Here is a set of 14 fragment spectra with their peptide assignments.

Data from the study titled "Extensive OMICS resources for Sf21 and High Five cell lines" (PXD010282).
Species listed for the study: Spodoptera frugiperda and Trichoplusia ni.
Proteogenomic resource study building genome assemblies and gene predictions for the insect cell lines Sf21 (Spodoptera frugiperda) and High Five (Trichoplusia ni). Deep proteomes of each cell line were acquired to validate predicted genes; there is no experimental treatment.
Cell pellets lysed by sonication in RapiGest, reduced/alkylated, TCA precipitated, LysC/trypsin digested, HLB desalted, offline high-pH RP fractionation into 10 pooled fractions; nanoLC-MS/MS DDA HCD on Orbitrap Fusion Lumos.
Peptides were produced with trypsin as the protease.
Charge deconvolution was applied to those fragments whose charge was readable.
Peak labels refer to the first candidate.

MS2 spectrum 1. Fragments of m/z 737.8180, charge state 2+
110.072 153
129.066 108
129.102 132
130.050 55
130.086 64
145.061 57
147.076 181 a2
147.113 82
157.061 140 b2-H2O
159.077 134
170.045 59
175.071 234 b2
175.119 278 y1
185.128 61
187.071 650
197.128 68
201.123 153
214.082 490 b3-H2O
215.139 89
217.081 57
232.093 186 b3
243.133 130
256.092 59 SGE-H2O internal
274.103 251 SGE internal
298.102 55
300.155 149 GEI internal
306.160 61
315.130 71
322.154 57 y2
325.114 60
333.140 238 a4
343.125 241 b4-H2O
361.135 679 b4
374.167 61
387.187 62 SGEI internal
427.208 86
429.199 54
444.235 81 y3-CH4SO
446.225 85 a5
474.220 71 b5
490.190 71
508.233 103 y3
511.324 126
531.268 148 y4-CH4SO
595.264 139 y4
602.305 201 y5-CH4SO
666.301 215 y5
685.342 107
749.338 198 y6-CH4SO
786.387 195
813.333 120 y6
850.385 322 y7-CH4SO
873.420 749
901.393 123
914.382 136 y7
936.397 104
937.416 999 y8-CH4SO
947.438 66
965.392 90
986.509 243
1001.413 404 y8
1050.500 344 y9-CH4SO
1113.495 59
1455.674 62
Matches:
  SSGEISTM[Oxidation]ASWM[Oxidation]R: 0.99
Formula: C59H95N17O23S2

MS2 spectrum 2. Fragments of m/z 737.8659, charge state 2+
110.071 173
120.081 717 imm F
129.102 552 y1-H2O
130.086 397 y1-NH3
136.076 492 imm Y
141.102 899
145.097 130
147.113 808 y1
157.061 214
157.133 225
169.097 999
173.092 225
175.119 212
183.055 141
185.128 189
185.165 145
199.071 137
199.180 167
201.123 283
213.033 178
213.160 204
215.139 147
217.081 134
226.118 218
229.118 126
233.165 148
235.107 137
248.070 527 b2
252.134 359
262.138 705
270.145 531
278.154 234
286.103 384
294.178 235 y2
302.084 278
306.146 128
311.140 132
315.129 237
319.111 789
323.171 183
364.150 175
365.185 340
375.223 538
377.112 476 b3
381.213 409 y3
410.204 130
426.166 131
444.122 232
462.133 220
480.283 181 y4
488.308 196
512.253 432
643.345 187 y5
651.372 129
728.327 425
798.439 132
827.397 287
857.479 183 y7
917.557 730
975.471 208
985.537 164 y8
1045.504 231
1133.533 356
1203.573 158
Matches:
  SC[Carbamidomethyl]EIQTLYVSFK: 0.99
Formula: C66H103N15O21S

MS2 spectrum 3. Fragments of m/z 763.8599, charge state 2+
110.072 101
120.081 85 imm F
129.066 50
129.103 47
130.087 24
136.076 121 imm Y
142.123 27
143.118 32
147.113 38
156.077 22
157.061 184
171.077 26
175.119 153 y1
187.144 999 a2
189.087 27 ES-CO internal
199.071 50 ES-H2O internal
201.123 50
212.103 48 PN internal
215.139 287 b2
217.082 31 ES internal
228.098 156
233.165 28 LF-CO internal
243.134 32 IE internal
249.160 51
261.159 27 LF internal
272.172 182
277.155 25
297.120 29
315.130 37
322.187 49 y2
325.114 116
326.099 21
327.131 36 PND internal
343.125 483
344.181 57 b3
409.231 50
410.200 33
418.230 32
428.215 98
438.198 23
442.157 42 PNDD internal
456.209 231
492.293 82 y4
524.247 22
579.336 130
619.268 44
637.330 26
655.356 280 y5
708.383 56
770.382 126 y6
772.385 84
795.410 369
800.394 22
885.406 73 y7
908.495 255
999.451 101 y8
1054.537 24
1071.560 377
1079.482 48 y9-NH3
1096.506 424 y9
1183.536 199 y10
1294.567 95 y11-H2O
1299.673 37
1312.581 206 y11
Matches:
  TIESPNDDYGLFR: 0.99
Formula: C67H99N17O24

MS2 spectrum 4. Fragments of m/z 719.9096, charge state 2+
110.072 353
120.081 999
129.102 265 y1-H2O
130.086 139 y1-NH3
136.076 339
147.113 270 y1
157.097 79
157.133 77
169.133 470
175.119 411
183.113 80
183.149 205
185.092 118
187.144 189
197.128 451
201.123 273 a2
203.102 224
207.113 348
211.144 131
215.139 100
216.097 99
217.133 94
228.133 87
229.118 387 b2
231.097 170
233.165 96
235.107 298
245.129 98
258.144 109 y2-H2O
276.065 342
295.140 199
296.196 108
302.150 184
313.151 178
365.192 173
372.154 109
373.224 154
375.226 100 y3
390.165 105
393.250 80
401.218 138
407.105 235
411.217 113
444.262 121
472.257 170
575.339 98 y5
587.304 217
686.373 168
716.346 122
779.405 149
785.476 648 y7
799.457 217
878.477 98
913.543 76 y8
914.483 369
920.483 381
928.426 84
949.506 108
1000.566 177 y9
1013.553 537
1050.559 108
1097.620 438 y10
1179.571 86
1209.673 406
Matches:
  LDLPSQPLSIVEK: 0.99
Formula: C65H111N15O21

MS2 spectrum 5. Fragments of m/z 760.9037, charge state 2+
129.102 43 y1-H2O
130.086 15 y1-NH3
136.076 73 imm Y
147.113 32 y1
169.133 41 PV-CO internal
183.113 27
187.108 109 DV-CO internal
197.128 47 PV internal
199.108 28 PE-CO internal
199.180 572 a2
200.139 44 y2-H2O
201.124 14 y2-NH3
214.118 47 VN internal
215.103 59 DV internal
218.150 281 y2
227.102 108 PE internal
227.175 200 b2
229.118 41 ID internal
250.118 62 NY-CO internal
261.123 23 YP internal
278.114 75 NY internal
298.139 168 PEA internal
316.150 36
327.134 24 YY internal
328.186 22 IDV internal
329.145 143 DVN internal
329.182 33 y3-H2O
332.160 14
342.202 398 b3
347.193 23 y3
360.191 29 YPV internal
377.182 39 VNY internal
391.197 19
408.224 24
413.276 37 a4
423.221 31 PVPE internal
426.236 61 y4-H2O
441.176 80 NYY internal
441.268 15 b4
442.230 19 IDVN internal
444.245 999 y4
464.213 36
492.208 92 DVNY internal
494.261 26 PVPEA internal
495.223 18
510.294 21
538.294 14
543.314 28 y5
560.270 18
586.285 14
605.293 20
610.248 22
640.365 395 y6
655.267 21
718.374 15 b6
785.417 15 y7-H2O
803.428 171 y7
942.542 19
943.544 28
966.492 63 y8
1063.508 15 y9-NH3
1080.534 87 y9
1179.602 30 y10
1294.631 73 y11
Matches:
  IIDVNYYPVPEAK: 0.99
Formula: C72H109N15O21

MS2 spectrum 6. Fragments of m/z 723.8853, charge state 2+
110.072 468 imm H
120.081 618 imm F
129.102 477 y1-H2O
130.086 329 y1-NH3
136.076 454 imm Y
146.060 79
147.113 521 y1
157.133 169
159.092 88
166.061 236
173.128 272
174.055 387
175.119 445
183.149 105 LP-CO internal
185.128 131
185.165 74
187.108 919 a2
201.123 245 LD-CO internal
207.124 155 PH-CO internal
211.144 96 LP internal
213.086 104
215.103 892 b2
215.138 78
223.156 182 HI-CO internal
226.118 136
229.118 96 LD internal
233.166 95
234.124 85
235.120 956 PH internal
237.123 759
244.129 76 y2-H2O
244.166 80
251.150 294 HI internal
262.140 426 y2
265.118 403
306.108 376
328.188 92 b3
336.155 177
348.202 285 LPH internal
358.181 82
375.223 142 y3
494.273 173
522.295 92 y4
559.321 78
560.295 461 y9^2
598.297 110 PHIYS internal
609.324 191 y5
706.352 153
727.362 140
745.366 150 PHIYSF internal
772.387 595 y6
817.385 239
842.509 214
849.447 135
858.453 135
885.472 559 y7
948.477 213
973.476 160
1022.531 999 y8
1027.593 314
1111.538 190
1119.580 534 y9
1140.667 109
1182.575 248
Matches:
  DVLPHIYSFLDK: 0.99
Formula: C69H103N15O19

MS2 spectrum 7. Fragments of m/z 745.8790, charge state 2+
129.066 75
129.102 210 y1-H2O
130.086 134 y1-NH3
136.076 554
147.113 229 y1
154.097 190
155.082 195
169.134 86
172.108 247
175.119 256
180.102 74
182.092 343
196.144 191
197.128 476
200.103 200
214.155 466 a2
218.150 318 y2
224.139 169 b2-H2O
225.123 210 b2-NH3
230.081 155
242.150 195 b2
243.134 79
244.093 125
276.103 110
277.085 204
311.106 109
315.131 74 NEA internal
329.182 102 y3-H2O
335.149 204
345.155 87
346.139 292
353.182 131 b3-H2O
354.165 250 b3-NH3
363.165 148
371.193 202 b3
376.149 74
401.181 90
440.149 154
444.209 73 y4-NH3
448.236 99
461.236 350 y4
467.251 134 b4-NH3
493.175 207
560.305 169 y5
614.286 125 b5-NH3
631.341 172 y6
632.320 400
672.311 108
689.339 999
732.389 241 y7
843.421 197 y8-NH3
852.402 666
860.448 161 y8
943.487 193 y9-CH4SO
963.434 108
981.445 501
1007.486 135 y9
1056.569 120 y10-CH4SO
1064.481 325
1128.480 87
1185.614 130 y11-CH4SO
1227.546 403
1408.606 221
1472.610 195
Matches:
  QLELM[Oxidation]QTAVNEAK: 0.99
Formula: C62H107N17O23S

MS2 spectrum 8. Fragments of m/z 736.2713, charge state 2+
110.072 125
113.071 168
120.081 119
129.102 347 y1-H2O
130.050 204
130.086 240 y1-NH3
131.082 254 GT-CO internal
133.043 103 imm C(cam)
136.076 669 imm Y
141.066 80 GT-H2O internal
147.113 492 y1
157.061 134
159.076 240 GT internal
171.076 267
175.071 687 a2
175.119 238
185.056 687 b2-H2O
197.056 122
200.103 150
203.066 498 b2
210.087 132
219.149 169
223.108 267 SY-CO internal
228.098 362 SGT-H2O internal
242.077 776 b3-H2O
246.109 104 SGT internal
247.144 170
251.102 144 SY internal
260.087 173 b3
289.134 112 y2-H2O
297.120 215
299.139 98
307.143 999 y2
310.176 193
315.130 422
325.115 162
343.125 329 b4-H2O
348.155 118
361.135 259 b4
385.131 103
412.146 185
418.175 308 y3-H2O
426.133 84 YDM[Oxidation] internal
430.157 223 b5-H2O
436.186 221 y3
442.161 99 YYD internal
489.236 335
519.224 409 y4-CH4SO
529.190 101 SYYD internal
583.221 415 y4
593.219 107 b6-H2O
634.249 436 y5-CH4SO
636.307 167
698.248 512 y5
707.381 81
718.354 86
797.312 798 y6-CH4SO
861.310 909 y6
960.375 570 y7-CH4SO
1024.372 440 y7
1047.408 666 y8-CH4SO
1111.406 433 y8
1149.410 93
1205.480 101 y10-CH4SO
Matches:
  DSGTSYYDM[Oxidation]EC[Carbamidomethyl]K: 0.99
Formula: C59H86N14O26S2

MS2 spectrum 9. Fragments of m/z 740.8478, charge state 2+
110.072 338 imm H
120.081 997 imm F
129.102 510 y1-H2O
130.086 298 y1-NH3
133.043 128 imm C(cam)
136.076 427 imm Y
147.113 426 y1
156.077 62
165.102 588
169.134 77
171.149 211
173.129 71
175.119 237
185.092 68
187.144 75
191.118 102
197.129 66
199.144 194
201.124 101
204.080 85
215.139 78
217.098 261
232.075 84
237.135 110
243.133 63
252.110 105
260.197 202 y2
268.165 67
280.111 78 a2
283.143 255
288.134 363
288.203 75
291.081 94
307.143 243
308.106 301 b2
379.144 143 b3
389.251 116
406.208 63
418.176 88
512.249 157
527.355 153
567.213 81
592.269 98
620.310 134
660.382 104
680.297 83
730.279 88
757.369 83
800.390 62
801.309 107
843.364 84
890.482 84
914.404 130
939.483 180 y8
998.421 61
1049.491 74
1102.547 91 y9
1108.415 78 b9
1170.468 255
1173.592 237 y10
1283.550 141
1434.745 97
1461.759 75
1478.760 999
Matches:
  FC[Carbamidomethyl]AYGNHEEILK: 0.99
Formula: C66H97N17O20S

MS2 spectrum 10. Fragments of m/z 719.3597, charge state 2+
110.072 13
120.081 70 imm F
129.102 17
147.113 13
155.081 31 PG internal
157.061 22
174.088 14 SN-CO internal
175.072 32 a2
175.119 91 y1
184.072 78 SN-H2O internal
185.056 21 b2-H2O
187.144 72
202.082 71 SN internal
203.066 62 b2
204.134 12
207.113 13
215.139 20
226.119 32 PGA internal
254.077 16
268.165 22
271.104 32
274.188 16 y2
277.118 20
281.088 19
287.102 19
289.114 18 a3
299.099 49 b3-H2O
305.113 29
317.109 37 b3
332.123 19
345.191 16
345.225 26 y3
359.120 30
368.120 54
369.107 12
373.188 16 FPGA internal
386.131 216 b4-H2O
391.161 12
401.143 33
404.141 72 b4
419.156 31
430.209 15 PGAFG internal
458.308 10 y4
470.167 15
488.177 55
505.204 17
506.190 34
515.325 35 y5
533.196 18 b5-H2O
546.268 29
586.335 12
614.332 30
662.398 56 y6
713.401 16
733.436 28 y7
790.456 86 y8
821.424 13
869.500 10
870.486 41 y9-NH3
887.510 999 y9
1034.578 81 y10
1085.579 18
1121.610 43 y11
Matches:
  DSNSFPGAFGLAVR: 0.99
Formula: C64H96N18O20

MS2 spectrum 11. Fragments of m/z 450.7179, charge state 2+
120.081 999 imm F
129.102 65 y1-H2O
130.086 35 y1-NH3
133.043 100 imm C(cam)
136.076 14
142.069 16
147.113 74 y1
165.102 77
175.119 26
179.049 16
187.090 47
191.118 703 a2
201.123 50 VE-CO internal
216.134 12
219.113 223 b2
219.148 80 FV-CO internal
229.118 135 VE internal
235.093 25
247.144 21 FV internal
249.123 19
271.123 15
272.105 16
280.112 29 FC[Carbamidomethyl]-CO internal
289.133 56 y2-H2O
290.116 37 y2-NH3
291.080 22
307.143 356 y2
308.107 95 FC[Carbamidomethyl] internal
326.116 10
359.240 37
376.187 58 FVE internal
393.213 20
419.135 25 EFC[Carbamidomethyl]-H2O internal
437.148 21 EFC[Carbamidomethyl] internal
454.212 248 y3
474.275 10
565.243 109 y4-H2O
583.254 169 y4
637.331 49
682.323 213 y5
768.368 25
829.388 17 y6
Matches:
  AFVEFC[Carbamidomethyl]K: 0.99
Formula: C42H61N9O11S

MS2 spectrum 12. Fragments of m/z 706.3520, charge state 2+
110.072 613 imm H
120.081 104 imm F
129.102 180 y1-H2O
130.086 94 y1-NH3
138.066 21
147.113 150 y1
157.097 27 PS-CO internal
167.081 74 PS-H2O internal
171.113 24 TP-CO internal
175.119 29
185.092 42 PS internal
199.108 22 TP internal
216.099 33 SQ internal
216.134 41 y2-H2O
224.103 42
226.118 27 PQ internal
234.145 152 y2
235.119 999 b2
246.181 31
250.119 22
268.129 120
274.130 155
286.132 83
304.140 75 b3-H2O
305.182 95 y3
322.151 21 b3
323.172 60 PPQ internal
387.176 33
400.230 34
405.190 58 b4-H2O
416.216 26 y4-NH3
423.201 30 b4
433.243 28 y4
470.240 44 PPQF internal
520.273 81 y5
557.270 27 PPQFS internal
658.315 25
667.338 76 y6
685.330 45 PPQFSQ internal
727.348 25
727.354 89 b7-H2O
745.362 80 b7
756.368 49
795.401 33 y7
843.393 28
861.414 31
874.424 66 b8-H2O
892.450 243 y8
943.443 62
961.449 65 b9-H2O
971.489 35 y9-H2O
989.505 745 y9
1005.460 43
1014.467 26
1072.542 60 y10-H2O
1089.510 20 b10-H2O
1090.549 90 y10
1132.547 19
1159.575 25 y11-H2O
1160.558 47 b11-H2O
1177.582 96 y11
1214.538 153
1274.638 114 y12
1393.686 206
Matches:
  HPSTPPQFSQASK: 0.99
Formula: C62H94N18O20

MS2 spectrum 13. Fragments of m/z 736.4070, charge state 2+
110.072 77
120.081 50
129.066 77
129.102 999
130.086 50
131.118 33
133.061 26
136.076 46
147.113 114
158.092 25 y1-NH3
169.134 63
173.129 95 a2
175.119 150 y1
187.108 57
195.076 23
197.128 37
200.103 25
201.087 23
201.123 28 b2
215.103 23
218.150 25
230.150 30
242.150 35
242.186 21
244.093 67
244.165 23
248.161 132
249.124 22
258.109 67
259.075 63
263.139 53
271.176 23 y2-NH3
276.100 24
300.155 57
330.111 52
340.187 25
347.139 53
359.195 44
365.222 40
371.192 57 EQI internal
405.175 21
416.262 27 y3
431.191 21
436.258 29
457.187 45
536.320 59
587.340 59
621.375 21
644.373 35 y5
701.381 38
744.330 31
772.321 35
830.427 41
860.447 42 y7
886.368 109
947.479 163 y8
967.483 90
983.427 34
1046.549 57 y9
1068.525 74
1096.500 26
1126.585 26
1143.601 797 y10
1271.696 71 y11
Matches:
  SLKPVSSEVEQIR: 0.99
Formula: C63H110N18O22

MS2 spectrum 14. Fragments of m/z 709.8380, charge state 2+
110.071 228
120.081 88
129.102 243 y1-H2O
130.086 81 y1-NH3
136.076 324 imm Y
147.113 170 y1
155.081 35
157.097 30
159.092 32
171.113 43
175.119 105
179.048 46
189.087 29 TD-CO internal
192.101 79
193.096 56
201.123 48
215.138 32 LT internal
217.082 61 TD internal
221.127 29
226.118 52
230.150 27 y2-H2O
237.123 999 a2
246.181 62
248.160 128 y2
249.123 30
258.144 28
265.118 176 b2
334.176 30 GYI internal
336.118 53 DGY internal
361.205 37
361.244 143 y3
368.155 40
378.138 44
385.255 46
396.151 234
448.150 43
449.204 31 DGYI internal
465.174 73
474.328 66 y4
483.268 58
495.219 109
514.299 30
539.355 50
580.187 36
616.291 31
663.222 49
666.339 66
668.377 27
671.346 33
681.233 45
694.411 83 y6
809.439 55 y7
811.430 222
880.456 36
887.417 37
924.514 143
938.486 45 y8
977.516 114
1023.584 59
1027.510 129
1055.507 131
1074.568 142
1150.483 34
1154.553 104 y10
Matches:
  TYTDEDGYILTK: 0.99
Formula: C63H95N13O24